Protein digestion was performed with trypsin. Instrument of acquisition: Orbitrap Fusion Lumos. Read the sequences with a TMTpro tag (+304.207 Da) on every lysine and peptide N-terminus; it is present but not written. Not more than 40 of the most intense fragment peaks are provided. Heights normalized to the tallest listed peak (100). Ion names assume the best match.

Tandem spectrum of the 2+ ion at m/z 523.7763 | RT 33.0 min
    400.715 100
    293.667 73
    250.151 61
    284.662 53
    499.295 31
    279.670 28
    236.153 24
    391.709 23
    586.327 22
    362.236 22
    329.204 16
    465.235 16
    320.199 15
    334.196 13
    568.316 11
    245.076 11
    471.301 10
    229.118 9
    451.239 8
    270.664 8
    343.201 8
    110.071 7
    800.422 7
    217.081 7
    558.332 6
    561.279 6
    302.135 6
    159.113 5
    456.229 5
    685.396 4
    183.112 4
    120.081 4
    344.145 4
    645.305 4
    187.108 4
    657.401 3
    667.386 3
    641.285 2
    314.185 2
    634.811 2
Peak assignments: 362.236: b(1) +G, 499.295: b(2) +H, 586.327: b(3) +S, 685.396: b(4) +V, 343.201: b(4)^2, 800.422: b(5) +D, 400.715: b(5)^2, 465.235: b(6)^2 +E, 229.118: y(2)-H2O, 344.145: y(3)-H2O, 568.316: b(3)-H2O, 667.386: b(4)-H2O, 334.196: b(4)-H2O^2, 391.709: b(5)-H2O^2, 456.229: b(6)-H2O^2, 471.301: a(2), 558.332: a(3), 657.401: a(4), 159.113: int. SV-CO, 187.108: int. SV, 217.081: int. DE-CO, 245.076: int. DE, 302.135: int. SVD, 110.071: H immonium
Match: GHSVDEV [99%]
PTMs: only the fixed ones
Calculated mass: 1045.5365 Da
Precursor error: +1.5 ppm
Backbone bonds with an ion: 6 of 6
Neutral mass: 1045.538 Da